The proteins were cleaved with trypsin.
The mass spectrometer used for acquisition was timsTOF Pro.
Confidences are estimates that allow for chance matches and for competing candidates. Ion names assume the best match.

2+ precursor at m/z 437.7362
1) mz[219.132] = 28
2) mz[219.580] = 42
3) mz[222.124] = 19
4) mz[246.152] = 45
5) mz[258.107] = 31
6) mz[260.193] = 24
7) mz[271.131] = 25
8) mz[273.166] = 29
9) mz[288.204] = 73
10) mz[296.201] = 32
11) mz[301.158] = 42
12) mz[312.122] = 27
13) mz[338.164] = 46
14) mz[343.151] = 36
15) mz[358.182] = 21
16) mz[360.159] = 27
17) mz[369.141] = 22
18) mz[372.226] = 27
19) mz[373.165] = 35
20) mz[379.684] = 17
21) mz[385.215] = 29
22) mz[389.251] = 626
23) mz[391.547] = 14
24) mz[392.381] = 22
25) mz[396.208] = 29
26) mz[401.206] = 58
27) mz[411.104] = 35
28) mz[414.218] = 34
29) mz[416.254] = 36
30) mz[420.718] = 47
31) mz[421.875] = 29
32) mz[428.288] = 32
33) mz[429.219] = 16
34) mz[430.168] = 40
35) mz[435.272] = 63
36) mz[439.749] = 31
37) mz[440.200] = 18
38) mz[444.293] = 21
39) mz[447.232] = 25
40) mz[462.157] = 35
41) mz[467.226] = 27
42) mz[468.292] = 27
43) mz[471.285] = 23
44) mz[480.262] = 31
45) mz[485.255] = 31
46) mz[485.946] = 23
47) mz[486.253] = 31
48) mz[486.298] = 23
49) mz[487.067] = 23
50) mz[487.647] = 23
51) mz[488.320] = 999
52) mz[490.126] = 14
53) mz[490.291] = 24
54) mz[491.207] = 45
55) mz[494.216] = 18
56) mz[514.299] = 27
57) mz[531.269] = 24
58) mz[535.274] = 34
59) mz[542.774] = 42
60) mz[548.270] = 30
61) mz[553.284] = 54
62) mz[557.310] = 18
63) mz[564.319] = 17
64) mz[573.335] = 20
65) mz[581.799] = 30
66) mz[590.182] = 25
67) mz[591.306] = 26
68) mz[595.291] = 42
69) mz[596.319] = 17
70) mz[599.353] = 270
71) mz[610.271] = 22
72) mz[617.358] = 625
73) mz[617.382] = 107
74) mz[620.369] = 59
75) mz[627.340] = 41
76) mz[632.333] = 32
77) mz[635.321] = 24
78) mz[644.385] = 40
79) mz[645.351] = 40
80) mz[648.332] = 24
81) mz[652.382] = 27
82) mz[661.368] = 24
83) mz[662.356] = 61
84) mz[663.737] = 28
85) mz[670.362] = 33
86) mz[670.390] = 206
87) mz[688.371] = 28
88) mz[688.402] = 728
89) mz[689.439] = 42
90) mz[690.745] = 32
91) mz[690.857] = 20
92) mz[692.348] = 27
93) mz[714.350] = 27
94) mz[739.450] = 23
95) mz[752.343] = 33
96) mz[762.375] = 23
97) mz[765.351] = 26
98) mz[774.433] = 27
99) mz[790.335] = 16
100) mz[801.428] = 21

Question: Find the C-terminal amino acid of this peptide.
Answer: That is arginine (R).

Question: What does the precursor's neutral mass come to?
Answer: The calculation (m/z − 1.00728) × 2 returns 873.458 Da.

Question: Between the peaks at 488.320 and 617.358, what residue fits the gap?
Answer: Here the gap is 129.038, a match for glutamate (E) with its residue mass of 129.043.

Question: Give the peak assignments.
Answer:
* 258.107 = b3
* 288.204 = y2
* 369.141 = b4-18
* 372.226 = y3-17
* 389.251 = y3
* 401.206 = int(AEVT)
* 429.219 = precursor-17(2+)
* 471.285 = y4-17
* 488.320 = y4
* 599.353 = y5-18
* 617.358 = y5
* 670.390 = y6-18
* 688.402 = y6

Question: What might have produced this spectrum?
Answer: GEAEVTLR
Match probability: 99%

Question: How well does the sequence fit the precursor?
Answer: By calculation the m/z is 437.7351, which means an error of +2.6 ppm.

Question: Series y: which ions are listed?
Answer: y2, y3, y4, y5 and y6.